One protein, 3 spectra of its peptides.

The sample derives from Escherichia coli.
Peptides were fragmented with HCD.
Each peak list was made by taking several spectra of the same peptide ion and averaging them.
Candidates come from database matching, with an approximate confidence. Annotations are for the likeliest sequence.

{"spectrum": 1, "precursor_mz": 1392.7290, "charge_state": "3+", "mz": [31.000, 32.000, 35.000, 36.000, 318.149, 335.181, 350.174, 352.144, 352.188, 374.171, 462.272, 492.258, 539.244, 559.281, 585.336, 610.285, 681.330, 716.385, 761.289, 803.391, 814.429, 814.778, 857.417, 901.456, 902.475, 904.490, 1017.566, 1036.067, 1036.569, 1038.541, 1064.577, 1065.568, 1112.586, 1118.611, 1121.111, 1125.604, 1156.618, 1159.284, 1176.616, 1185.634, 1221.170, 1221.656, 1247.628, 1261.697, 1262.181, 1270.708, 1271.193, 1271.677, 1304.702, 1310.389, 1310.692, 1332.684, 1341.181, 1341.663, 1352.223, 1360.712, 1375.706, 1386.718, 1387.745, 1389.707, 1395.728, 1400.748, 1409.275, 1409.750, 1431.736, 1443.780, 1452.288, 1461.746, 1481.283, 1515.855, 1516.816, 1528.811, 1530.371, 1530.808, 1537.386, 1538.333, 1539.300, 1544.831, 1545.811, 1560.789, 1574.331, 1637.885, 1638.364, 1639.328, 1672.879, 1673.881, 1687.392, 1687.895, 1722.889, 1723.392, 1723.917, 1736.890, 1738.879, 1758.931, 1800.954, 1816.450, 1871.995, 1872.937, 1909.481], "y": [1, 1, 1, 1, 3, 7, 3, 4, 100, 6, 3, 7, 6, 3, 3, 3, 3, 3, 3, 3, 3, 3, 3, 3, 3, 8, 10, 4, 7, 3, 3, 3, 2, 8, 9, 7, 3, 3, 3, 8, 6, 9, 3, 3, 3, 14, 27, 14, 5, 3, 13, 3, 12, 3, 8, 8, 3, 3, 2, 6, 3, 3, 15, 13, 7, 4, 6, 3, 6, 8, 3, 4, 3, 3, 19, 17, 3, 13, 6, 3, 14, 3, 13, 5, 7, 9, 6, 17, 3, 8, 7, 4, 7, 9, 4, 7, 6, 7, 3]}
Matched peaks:
- 803.39: y9
- 902.48: y10 +V
- 462.27: b4
- 904.49: b9
- 1017.57: b10 +L
- 1118.61: b11 +T
- 1360.71: b14 +GGQ
- 1431.74: b15 +A
- 716.39: b15^2
- 1544.83: b16 +L
- 1672.88: b17 +Q
- 1800.95: b18 +Q
- 1872.00: b19 +A
- 1036.07: b21^2 +KA
- 1064.58: b22^2 +G
- 1121.11: b23^2 +I
- 1185.63: b24^2 +E
- 1221.17: b25^2 +A
- 1270.71: b26^2 +V
- 1352.22: b27^2 +Y
- 1452.29: b29^2 +LS
- 1637.89: b32^2 +GWQ
- 1687.39: b33^2 +V
- 1722.89: b34^2 +A
- 559.28: b5-17
- 1112.59: b23-17^2
- 1176.62: b24-18^2
- 1261.70: b26-18^2
- 1262.18: b26-17^2
- 1443.78: b29-17^2
- 1386.72: prec-18^3
- 1036.57: b21^2 13C
- 1221.66: b25^2 13C
- 1271.19: b26^2 13C
- 1271.68: b26^2 13C2
- 1545.81: b16 13C
- 1673.88: b17 13C
- 1687.90: b33^2 13C
- 1723.39: b34^2 13C
- 1723.92: b34^2 13C2
Sequences that fit:
* KGYINSLGALTGGQALQQAKAGIEAVYLSGWQVAADANLAAS [99%]

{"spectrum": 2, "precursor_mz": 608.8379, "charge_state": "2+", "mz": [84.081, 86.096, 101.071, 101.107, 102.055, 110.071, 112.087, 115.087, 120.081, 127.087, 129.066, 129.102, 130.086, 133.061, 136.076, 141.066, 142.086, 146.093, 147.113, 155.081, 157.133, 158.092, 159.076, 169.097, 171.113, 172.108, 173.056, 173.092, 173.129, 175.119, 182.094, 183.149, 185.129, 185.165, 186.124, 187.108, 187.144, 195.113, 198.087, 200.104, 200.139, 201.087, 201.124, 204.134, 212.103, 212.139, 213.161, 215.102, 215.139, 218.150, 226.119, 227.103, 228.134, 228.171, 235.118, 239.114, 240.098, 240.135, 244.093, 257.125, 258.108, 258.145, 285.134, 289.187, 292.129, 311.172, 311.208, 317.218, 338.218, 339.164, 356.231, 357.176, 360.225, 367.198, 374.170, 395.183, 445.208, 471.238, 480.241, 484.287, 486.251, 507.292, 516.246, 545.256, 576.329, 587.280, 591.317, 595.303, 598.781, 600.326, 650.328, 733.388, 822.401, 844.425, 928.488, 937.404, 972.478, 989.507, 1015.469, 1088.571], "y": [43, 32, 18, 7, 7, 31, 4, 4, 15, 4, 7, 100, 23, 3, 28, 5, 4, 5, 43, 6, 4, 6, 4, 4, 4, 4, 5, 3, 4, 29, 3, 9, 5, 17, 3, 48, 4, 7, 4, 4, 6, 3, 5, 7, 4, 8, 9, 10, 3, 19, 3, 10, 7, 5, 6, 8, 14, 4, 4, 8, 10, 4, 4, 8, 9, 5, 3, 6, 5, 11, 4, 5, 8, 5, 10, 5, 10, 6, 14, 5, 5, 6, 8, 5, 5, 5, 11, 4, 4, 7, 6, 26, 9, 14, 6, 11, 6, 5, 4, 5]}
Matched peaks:
- 147.11: y1 +K
- 218.15: y2 +A
- 289.19: y3 +A
- 360.23: y4 +A
- 507.29: y5 +F
- 733.39: y7 +PE
- 367.20: y7^2
- 989.51: y9 +QQ
- 1088.57: y10 +V
- 228.17: b2 +KV
- 356.23: b3 +Q
- 484.29: b4 +Q
- 928.49: b8
- 129.10: y1-18
- 130.09: y1-17
- 200.14: y2-18
- 201.12: y2-17
- 844.43: y8-17
- 972.48: y9-17
- 486.25: y9-18^2
- 338.22: b3-18
- 101.11: a1
- 600.33: prec-17^2
- 374.17: internal PEF
- 445.21: internal PEFA
- 516.25: internal PEFAA
- 587.28: internal PEFAAA
- 84.08: Imm-K-17
- 101.07: Imm-Q
- 102.06: Imm-E
- 120.08: Imm-F
Sequences that fit:
* KVQQPEFAAAK [99%]

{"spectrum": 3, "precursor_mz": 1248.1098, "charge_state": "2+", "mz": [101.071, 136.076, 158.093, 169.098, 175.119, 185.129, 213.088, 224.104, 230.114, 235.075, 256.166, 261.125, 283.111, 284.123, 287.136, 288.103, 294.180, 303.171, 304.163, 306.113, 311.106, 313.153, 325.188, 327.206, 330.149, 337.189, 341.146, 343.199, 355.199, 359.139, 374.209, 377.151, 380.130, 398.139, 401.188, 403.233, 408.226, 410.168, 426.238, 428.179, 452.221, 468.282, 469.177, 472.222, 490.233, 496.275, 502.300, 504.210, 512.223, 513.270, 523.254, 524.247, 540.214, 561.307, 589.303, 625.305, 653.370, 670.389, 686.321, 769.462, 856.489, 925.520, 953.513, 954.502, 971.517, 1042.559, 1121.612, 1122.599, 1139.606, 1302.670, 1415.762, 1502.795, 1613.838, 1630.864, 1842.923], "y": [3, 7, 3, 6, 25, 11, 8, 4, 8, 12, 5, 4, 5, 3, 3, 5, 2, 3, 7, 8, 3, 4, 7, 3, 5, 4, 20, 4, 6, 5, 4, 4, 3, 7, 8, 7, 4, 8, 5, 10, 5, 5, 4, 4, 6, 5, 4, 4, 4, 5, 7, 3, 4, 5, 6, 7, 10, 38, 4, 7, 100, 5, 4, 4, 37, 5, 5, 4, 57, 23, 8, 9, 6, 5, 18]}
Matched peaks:
- 175.12: y1 +R
- 304.16: y2 +E
- 403.23: y3 +V
- 502.30: y4 +V
- 670.39: y6 +PA
- 769.46: y7 +V
- 856.49: y8 +S
- 971.52: y9 +N(+0.98)
- 1042.56: y10 +A
- 1139.61: y11 +P
- 1302.67: y12 +Y
- 1415.76: y13 +L
- 1502.80: y14 +S
- 1842.92: y17 +PDQ
- 185.13: b2 +LA
- 256.17: b3 +A
- 343.20: b4 +S
- 490.23: b5 +M(+15.99)
- 158.09: y1-17
- 287.14: y2-17
- 653.37: y6-17
- 953.51: y9-18
- 561.31: y11-18^2
- 325.19: b4-18
- 426.24: b5-64
- 472.22: b5-18
- 589.30: b6-64
- 169.10: internal PA
- 213.09: internal PD
- 230.11: internal AAS
- 235.08: internal SM(+15.99)
- 261.13: internal YP
- 283.11: internal M(+15.99)Y-28
- 284.12: internal PAN(+0.98)
- 288.10: internal ASM(+15.99)-18
- 306.11: internal ASM(+15.99)
- 311.11: internal M(+15.99)Y
- 341.15: internal PDQ
- 355.20: internal SVPA
- 374.21: internal LYP
- 377.15: internal AASM(+15.99)
- 380.13: internal SM(+15.99)Y-18
- 398.14: internal SM(+15.99)Y
- 428.18: internal PDQS
- 469.18: internal ASM(+15.99)Y
- 496.28: internal PAVVE
- 504.21: internal YPDQ
- 101.07: Imm-Q
- 136.08: Imm-Y
- 954.50: y9-18 13C
Sequences that fit:
* LAASM(+15.99)YPDQSLYPAN(+0.98)SVPAVVER [99%]

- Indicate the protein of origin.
  Isocitrate lyase (aceA, P0A9G6).

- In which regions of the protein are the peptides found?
  KGYINSLGALTGGQALQQAKAGIEAVYLSGWQVAADANLAAS (63-104), LAASMYPDQSLYPANSVPAVVER (101-123), KVQQPEFAAAK (381-391).

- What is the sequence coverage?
  17% (72 of 434 residues).